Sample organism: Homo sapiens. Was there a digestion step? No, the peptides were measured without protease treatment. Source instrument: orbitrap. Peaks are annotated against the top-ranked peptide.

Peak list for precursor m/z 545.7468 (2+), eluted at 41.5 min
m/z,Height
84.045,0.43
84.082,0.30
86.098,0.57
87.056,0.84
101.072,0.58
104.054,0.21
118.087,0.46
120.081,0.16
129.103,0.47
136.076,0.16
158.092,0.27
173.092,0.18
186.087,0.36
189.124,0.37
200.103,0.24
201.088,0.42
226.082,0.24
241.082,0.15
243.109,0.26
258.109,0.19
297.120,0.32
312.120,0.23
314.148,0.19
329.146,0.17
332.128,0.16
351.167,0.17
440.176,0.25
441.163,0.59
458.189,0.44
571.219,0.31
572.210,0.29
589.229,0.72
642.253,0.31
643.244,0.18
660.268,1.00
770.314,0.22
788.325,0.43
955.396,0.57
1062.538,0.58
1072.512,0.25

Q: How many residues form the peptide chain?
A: The peptide has 10 residues.

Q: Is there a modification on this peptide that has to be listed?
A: No.

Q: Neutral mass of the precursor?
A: First m/z − 1.00728, then × 2: 1089.479 Da.

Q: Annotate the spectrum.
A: 84.045 (imm(E-H2O)), 87.056 (imm(N)), 101.072 (a1), 104.054 (imm(M)), 118.087 (y1), 158.092 (internal NA-CO), 173.092 (internal EA-CO), 186.087 (internal NA), 189.124 (y2), 200.103 (internal AQ), 201.088 (internal EA), 241.082 (b2-NH3), 243.109 (internal QN), 258.109 (b2), 312.120 (b3-NH3), 314.148 (internal AQN), 329.146 (b3), 332.128 (internal AEM), 440.176 (b4-H2O), 441.163 (b4-NH3), 458.189 (b4), 571.219 (b5-H2O), 589.229 (b5), 642.253 (b6-H2O), 643.244 (b6-NH3), 660.268 (b6), 770.314 (b7-H2O), 788.325 (b7), 955.396 (b9-H2O)

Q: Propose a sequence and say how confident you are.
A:
* QEAEMAQNAV, near certain

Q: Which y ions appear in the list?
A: y1 and y2.